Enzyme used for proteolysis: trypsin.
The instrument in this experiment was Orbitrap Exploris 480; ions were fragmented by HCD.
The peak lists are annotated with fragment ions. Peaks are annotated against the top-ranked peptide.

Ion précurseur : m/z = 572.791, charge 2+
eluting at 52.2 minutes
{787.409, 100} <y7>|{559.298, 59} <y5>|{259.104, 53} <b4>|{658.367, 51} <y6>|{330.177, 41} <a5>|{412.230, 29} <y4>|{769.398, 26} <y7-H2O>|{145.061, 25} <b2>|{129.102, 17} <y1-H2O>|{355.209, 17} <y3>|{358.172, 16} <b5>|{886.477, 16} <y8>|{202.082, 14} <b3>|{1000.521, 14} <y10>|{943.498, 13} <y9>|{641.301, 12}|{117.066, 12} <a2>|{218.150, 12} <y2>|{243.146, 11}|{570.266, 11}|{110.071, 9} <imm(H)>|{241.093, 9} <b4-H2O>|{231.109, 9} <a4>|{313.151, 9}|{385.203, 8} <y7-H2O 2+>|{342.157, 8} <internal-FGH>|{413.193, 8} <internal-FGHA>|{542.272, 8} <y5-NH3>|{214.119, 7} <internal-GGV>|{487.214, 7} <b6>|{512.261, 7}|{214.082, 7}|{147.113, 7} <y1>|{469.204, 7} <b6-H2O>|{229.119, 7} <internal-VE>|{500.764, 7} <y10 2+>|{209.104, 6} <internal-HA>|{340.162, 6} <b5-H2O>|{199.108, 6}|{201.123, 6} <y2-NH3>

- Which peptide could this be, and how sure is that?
  SGGGVEVFGHAK 0.99

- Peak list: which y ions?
  y1, y2, y3, y4, y5, y6, y7, y8, y9 and y10.

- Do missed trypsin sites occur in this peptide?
  No site was missed.